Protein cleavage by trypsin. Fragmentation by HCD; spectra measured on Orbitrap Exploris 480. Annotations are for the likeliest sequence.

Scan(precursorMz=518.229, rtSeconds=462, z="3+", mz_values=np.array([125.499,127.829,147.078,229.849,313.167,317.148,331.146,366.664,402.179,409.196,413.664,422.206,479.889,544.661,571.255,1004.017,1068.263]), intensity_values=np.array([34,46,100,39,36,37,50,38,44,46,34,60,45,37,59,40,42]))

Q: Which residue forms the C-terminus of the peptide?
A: Glutamine, written Q.

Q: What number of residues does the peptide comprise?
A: 13 residues.

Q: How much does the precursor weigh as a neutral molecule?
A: M = (m/z − 1.00728) × 3 = 1551.665 Da.

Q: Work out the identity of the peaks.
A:
- y1, 147.078
- b5(2+), 331.146
- b6(2+), 366.664
- b7(2+), 402.179
- b3, 409.196
- y12(3+), 479.889
- b10(2+), 571.255

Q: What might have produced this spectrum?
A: DHRDHAAHSNQHQ, very strong, 99%